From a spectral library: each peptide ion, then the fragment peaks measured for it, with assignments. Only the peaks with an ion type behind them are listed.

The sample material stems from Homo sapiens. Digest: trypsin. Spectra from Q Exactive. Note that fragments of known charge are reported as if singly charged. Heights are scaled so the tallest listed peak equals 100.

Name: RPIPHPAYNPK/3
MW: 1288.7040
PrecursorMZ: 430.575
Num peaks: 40
110.071 56 H immonium
112.087 4 R-NH3 immonium
129.102 24 y1-H2O
130.086 6 y1-NH3
136.075 22 Y immonium
141.102 16 internal-PA-CO
147.112 13 y1
169.097 20 internal-PA
175.118 14 b3-H2O 2+
207.125 9 internal-PH-CO
226.154 10 y2-H2O
235.121 6 internal-PH
237.135 6 b2-NH3
244.165 36 y2
254.161 10 b2
278.113 5 internal-YN
332.159 10 internal-PAY
339.249 6 a3
341.181 8 y3-NH3
349.149 3 internal-AYN
349.234 10 b3-H2O
358.208 8 y3
367.244 88 b3
446.202 25 internal-PAYN
464.296 24 b4
521.272 18 y4
573.362 66 a5
584.328 3 b5-NH3
592.307 33 y5
601.355 100 b5
672.336 3 y6-NH3
689.359 90 y6
698.413 8 b6
741.450 8 a7
769.444 32 b7
904.511 7 a8
932.506 10 b8
1018.553 3 a9
1046.549 13 b9
1289.708 8 p
Confidence: 0.99

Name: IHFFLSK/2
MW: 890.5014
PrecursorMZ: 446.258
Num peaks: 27
101.108 4 K immonium
110.071 85 H immonium
120.081 26 F immonium
129.102 47 y1-H2O
130.086 31 y1-NH3
147.112 38 y1
201.123 10 internal-LS
216.134 12 y2-H2O
217.118 2 y2-NH3
223.154 18 a2
233.164 4 internal-FL-CO
234.144 44 y2
251.149 74 b2
257.139 18 internal-HF-CO
261.158 4 internal-FL
267.148 23 internal-FF-CO
285.134 63 internal-HF
295.143 38 internal-FF
329.218 2 y3-H2O
347.227 25 y3
398.217 23 b3
408.225 7 internal-FFL
432.202 26 internal-HFF
517.290 7 a4
545.285 22 b4
641.362 62 y5
778.422 100 y6
Confidence: 0.99